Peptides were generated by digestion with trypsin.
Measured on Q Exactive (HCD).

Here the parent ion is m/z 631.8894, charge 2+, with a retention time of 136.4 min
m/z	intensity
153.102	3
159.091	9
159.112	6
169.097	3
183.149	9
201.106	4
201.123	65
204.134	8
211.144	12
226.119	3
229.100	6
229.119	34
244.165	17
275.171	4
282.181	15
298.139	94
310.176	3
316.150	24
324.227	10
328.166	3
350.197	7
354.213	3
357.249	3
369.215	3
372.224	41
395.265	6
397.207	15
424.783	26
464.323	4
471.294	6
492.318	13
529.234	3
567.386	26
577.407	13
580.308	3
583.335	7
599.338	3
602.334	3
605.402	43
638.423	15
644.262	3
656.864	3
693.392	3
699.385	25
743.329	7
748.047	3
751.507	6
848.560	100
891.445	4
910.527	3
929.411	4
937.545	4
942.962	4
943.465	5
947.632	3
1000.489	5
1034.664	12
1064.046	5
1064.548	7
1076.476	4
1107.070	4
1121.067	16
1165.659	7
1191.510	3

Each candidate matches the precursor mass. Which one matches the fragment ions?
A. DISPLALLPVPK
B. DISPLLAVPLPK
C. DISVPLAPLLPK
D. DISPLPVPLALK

Choice C, DISVPLAPLLPK.

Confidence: 99%
Identified fragments: 169.097 = internal-AP, 183.149 = internal-PL-CO, 201.123 = a2, 211.144 = internal-PL, 229.119 = b2, 244.165 = y2, 282.181 = internal-PLA, 298.139 = b3-H2O, 316.150 = b3, 324.227 = internal-PLL, 357.249 = y3, 395.265 = internal-LAPL, 397.207 = b4-H2O, 424.783 = y8++, 492.318 = internal-PLAPL, 567.386 = y5, 605.402 = internal-PLAPLL, 638.423 = y6, 751.507 = y7, 848.560 = y8, 947.632 = y9, 1034.664 = y10